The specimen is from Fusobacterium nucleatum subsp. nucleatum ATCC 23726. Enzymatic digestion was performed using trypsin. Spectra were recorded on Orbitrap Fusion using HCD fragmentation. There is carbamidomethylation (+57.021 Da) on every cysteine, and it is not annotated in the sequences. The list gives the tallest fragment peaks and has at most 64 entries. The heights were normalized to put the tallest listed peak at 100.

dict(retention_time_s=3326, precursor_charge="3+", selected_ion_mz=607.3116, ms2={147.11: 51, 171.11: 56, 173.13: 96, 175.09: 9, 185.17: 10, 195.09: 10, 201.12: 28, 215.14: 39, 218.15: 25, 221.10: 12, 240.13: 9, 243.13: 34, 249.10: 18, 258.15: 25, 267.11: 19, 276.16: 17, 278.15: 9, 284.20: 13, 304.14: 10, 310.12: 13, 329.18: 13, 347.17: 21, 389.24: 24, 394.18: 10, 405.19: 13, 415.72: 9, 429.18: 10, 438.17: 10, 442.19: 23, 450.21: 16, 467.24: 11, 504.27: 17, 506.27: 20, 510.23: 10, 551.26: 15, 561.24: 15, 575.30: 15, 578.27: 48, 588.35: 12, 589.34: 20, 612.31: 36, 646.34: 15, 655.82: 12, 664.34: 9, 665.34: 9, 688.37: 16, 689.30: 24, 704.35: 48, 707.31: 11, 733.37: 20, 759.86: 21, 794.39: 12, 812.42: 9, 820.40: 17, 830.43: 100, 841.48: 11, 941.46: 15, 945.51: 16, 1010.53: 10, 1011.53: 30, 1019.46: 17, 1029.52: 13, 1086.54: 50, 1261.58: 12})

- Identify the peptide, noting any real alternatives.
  {"AVIEPSHGAQPSAADLEK": "99%"}

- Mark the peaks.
  y1 = 147.11 | y2 = 276.16 | y3 = 389.24 | y4 = 504.27 | y5 = 575.30 | y6 = 646.34 | y7 = 733.37 | y8 = 830.43 | y8^2 = 415.72 | y10 = 1029.52 | y11 = 1086.54 | y12^2 = 612.31 | y13^2 = 655.82 | y14^2 = 704.35 | b2 = 171.11 | b3 = 284.20 | y2-H2O = 258.15 | y8-H2O = 812.42 | y9-NH3 = 941.46 | y15-H2O^2 = 759.86 | internal HG = 195.09 | internal IE-CO = 215.14 | internal IE = 243.13 | internal HGAQ = 394.18 | internal PSAAD = 442.19 | internal PSHGA = 450.21 | internal PSHGAQ = 578.27

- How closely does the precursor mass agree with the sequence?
  Theory gives m/z 607.3110; the error is then +1.0 ppm.

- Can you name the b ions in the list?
  b2 and b3.